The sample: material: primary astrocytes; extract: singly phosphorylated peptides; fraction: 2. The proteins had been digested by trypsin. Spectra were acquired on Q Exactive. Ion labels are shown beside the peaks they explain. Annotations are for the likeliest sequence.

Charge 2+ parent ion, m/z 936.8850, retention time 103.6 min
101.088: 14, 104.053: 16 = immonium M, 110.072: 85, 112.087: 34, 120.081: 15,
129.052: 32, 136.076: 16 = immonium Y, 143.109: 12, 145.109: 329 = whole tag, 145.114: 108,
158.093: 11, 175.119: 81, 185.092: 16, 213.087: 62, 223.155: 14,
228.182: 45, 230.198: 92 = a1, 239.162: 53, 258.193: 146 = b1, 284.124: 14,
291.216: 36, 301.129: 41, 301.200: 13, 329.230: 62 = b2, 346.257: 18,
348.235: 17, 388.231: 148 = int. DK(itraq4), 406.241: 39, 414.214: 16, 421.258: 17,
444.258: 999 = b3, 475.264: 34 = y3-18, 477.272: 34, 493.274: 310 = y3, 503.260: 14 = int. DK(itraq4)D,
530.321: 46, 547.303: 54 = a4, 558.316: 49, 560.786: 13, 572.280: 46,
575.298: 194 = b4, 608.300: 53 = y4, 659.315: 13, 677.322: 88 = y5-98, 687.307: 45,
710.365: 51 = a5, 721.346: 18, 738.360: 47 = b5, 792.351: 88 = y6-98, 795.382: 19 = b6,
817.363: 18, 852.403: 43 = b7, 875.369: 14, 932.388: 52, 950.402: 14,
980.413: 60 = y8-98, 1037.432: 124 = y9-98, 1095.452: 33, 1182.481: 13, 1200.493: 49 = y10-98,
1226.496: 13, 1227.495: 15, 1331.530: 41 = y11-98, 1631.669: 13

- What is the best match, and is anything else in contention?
  (itraq4)-LADMYGGMDS(ph)DK(itraq4)DS
Estimated confidence: firm
Next best: none

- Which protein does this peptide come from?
  Cadherin-6 (Cdh6, P97326), residues 777 to 790.

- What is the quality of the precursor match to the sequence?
  The theoretical value, m/z 936.8854, yields a relative error of -0.4 ppm.

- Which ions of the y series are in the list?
  y3 and y4.